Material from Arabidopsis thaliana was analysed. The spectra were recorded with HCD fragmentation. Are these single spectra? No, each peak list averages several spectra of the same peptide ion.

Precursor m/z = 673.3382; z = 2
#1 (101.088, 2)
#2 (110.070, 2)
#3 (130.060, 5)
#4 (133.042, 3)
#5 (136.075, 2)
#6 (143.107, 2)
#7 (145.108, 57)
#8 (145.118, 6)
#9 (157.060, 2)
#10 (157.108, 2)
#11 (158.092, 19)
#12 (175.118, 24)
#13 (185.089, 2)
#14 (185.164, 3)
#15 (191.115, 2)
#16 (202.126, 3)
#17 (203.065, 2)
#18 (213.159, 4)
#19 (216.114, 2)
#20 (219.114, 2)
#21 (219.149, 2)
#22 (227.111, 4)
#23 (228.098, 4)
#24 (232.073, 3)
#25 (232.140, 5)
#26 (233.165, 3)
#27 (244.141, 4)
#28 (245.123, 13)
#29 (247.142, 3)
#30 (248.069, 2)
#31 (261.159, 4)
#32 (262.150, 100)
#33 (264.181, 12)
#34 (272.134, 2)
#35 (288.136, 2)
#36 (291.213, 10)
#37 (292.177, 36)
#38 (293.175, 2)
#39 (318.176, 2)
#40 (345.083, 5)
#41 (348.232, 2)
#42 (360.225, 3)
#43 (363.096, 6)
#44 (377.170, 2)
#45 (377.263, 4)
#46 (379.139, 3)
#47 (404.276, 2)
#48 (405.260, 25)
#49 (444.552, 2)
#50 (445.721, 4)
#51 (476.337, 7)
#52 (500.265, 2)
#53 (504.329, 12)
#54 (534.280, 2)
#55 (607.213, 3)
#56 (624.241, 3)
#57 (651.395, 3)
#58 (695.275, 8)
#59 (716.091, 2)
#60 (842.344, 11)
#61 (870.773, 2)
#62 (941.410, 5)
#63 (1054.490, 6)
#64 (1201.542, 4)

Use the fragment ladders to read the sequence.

The precursor at m/z 673.3382 with charge 2+ has a neutral mass of 1344.662 Da.

Take water plus a proton (19.018) as the start and read the y series from the C-terminus:
y1 175.118: +156.100 = R
y2 262.150: +87.032 = S
y? 624.241: +362.091 = an unassigned stretch
y? 695.275: +71.034 = A
y? 842.344: +147.069 = F
y? 941.410: +99.066 = V
y? 1054.490: +113.080 = L/I
Whole peptide (MH+) minus the last y ion: 291.18 = F with the terminal +144.10

b series (read from the N-terminus; start 1.007, a proton):
b1 292.177: +291.170 = F with the terminal +144.10
b2 405.260: +113.083 = L/I
b3 504.329: +99.069 = V
b4 651.395: +147.066 = F

These singly charged ions give only part of the sequence: [iTRAQ4plex]-FLVFA<gap 362.091>SR. Mass does not tell L from I, so L stands for either.

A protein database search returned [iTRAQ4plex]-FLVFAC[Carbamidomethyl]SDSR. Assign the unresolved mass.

The gap of 362.091 is C[Carbamidomethyl]SD, calculated 362.090.
Peptide mass: 1344.662 Da (calculated).

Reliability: near certain, 99%
What each peak is: y2+ at 262.150; tag ion at 145.108; b1+ at 292.177; b2+ at 405.260; y1+ at 175.118; y1-NH3+ at 158.092; y2-NH3+ at 245.123; a1+ at 264.181; b3+ at 504.329; y7+ at 842.344; y6+ at 695.275; a3+ at 476.337; y9+ at 1054.490; int(C[Carbamidomethyl]SD) at 363.096; y8+ at 941.410; int(C[Carbamidomethyl]SD-H2O) at 345.083; y2-H2O+ at 244.141; int(LV) at 213.159; a2+ at 377.263; int(AC[Carbamidomethyl]) at 232.073; int(LVF) at 360.225; Imm-C(cam) at 133.042; int(VF) at 247.142; int(FAC[Carbamidomethyl]) at 379.139; y5+ at 624.241; int(LV-CO) at 185.164; b4+ at 651.395; y5-NH3+ at 607.213; int(VF-CO) at 219.149; y1-H2O+ at 157.108; int(VFA) at 318.176; b1+ isotope at 293.175; int(SD) at 203.065; int(C[Carbamidomethyl]S) at 248.069; int(FA) at 219.114; int(FA-CO) at 191.115